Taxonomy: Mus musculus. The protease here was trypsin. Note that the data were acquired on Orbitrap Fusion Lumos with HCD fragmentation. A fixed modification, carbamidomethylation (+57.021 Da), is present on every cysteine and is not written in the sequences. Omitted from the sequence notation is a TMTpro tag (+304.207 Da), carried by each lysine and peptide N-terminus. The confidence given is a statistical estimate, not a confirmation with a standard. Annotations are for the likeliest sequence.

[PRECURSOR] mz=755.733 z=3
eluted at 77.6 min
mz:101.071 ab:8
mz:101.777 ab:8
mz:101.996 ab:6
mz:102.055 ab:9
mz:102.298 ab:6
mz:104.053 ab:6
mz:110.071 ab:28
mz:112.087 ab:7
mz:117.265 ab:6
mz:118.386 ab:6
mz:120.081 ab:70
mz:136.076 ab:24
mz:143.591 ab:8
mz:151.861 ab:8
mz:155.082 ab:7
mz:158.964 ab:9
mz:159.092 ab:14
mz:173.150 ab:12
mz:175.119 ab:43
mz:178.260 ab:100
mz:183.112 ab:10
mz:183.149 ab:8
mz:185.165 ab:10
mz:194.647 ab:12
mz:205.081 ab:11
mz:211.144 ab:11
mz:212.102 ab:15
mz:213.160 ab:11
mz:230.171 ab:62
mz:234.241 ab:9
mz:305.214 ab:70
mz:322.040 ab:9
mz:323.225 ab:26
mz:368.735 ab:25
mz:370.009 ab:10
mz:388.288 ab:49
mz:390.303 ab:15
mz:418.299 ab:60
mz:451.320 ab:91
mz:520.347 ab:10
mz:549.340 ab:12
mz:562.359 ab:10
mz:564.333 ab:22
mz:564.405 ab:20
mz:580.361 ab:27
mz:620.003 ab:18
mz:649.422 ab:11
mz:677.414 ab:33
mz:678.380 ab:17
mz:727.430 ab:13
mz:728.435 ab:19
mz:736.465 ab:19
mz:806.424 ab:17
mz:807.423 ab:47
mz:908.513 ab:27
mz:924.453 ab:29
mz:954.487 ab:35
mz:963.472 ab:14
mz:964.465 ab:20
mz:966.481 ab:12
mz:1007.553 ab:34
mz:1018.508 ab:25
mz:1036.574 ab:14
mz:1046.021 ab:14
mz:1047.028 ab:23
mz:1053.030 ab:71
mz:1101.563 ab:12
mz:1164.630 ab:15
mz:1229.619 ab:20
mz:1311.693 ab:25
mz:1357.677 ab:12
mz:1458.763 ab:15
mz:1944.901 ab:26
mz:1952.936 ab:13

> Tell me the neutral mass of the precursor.
Applying (m/z − 1.00728) × 3 yields 2264.177 Da.

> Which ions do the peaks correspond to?
mz,ion
175.119,y(1)
736.465,y(3)
368.735,y(3)++
908.513,y(5)
1036.574,y(6)
1164.630,y(7)
1311.693,y(8)
1458.763,y(9)
924.453,y(12)++
418.299,b(1)
549.340,b(2)
678.380,b(3)
807.423,b(4)
954.487,b(5)
1101.563,b(6)
1229.619,b(7)
1357.677,b(8)
390.303,a(1)
101.071,imm(Q)
102.055,imm(E)
104.053,imm(M)
112.087,imm(R-NH3)
120.081,imm(F)
305.214,tag ion

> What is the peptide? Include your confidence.
IMEEFFQQGDKER (0.99)

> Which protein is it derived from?
Phosphodiesterase (Pde4b, B1AWC9), residues 582 to 594.

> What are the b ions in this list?
b1, b2, b3, b4, b5, b6, b7 and b8.

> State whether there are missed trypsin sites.
Yes: after K11 (1 in all).